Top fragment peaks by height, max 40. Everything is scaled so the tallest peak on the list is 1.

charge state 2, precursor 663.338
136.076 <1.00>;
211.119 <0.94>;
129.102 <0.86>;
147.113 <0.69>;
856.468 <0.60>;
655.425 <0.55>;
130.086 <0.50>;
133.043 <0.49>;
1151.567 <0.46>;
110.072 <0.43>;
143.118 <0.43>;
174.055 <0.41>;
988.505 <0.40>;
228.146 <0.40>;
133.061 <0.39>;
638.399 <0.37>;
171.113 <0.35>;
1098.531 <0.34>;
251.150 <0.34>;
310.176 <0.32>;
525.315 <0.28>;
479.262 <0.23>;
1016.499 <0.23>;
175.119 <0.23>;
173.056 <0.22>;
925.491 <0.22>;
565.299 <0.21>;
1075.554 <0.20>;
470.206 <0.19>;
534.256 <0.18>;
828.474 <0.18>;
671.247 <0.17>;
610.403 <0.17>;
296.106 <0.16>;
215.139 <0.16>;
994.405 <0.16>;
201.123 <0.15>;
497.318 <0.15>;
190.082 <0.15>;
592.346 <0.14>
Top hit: ARPTVLW[+31.9898]C[+57.0215]YK
Confidence: 0.90
Formula: C60H92N16O16S
Matched intensity: 60%
Measured neutral mass: 1324.661 Da
Order taken from the database: A1-R2, P3-V5
Peak annotations: y1 147.113 | y2 310.176 | y3 470.206 | y8 1098.531 | b2 228.146 | b5 525.315 | b6 638.399 | b7 856.468 | b8 1016.499 | y1-H2O 129.102 | y1-NH3 130.086 | y4-NH3 671.247 | b2-NH3 211.119 | a5 497.318 | a6 610.403 | a7 828.474 | a8 988.505 | int TV 201.123 | imm. C(cam) 133.043 | imm. Y 136.076

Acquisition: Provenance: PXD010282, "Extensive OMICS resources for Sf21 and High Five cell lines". Species listed for the study: Spodoptera frugiperda and Trichoplusia ni. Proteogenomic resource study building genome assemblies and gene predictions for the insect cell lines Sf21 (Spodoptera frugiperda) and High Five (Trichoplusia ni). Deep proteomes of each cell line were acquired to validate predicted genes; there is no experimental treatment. Sample details: strain: Sf21; material: cells; extract: tryptic peptides, high pH reversed-phase prefractionated; method: MaxQuant Andromeda peak list, HCD FTMS. The protease here was trypsin. The peak lists were processed by MaxQuant, which moves fragments of known charge to their 1+ m/z.